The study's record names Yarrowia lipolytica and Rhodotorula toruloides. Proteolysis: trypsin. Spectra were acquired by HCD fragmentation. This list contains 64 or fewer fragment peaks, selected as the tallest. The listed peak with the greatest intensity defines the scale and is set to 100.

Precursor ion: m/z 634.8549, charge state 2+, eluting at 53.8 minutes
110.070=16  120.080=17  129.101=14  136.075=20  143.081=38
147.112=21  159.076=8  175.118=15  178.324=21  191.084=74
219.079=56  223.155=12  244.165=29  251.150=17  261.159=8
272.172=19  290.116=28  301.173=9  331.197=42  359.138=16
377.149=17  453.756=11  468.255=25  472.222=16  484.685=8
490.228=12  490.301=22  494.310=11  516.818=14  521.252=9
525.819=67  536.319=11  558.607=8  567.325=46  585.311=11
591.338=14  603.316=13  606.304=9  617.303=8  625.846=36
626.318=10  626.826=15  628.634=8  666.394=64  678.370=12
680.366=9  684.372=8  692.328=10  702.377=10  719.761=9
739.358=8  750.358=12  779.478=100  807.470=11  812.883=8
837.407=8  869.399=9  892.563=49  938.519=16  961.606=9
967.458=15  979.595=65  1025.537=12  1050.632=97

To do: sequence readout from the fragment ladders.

From precursor m/z 634.8549 and charge 2+, the neutral mass comes to 1267.695 Da.

The y ladder begins at 19.018 (water plus a proton) and is read from the C-terminus:
y1 147.112: +128.094 = K
y2 244.165: +97.053 = P
y3 331.197: +87.032 = S
y4 468.255: +137.058 = H
y5 567.325: +99.070 = V
y6 666.394: +99.069 = V
y7 779.478: +113.084 = L/I
y8 892.563: +113.085 = L/I
y9 979.595: +87.032 = S
y10 1050.632: +71.037 = A
Last y -> MH+ (whole peptide): 218.07 = a gap that could be A + M(+15.99), or M + S

b ladder as read from the N-terminus, with a proton (1.007) as the base:
b2 219.079: +218.072 = a gap that could be A + M(+15.99), or M + S
b3 290.116: +71.037 = A
b4 377.149: +87.033 = S
b5 490.228: +113.079 = L/I
b6 603.316: +113.088 = L/I
b7 702.377: +99.061 = V
b9 938.519: +236.142 = a gap that could be H + V
b10 1025.537: +87.018 = S
Taking water and the last b ion from MH+ leaves 225.15 = a gap that could be K + P

From these steps alone: <218.072>ASLLVVHSPK. Leu and Ile weigh the same, so both are written L.

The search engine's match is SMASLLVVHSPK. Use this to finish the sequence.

SM weighs 218.073, for the gap of 218.072.
Whole peptide: calculated 1267.696 Da, measured 1267.695.

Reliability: almost certain, 99%
Labelled peaks: 779.48 y7, 1050.63 y10, 191.08 a2, 525.82 y10++, 979.60 y9, 666.39 y6, 219.08 b2, 892.56 y8, 567.33 y5, 331.20 y3, 625.85 p-H2O++, 244.17 y2, 290.12 b3, 468.26 y4, 490.30 y9++, 147.11 y1, 377.15 b4, 359.14 b4-H2O, 938.52 b9, 472.22 b5-H2O, 110.07 immonium H, 591.34 y11++, 129.10 y1-H2O, 516.82 y10-H2O++, 603.32 b6, 490.23 b5, 1025.54 b10, 585.31 b6-H2O, 702.38 b7, 159.08 int AS, 684.37 b7-H2O